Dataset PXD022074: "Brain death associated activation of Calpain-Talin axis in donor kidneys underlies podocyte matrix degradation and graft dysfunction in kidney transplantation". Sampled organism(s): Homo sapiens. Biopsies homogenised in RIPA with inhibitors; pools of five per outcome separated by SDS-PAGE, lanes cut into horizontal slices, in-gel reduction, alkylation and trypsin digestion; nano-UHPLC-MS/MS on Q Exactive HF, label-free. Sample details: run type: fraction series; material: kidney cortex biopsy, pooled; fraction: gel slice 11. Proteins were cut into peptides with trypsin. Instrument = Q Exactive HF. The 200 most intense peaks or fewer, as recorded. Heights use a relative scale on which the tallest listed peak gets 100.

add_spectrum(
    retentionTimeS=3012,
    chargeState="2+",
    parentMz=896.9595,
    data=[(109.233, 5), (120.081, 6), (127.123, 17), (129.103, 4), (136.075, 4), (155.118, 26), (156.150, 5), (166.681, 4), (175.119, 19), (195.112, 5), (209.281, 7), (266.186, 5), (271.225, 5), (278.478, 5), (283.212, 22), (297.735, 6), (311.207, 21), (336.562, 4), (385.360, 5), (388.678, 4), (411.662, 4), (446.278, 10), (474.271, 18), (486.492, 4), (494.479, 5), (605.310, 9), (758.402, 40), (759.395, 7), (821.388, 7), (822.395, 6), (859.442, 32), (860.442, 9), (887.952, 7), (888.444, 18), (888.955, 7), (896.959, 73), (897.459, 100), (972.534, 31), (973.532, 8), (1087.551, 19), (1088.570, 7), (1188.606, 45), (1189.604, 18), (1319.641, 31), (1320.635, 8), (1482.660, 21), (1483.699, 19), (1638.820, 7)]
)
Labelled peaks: y1 (175.119); y7 (758.402); y8 (859.442); y9 (972.534); y10 (1087.551); y11 (1188.606); y12 (1319.641); y15 (1638.820); b1 (155.118); b3 (311.207); b4 (474.271); b5 (605.310); b7 (821.388); b2-NH3 (195.112); a1 (127.123); a3 (283.212); a4 (446.278); prec-H2O 2+ (887.952); prec-NH3 2+ (888.444); prec 2+ (896.959); immonium Y (136.075); b7 13C (822.395); y8 13C (860.442); prec 2+ 13C (897.459); y9 13C (973.532); y11 13C (1189.604); y12 13C (1320.635)
Top candidate: (+26)-KGVYMTDITPQGVAMR
Match confidence: very likely
Mods: an acetaldehyde adduct on the N-terminus | Calculated mass: 1791.9012 Da | Matched intensity: 81%